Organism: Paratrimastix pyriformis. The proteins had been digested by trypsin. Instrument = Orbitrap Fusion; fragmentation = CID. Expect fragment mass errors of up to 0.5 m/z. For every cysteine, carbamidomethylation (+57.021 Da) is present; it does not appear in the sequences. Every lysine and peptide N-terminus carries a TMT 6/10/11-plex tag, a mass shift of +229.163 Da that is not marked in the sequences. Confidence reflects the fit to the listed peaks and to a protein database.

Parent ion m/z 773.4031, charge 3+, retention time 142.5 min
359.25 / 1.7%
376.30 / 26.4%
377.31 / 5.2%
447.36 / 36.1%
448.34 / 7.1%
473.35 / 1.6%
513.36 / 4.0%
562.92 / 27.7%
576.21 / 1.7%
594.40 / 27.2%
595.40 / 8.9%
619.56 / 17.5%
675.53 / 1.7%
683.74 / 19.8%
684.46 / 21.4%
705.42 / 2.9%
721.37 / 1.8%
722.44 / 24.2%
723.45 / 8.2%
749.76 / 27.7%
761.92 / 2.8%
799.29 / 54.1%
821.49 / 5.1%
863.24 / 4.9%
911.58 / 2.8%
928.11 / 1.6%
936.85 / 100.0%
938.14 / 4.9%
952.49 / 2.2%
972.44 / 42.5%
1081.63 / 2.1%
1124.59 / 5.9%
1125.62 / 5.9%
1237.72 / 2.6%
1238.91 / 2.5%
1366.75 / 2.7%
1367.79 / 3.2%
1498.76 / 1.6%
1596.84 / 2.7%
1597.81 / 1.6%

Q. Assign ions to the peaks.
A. 376.30 y1, 447.36 y2, 594.40 y3, 722.44 y4, 821.49 y5, 952.49 y6, 1081.63 y7, 359.25 b1, 911.58 b5, 513.36 b6^2, 1124.59 b7, 562.92 b7^2, 1237.72 b8, 619.56 b8^2, 1366.75 b9, 683.74 b9^2, 749.76 b10^2, 1596.84 b11, 799.29 b11^2, 863.24 b12^2, 936.85 b13^2, 972.44 b14^2, 705.42 y4-17, 377.31 y1 iso1, 448.34 y2 iso1, 595.40 y3 iso1, 723.45 y4 iso1, 1238.91 b8 iso1, 1597.81 b11 iso1

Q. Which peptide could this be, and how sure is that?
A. ETCYQNVLEMVQFAK
Match confidence: secure, 99%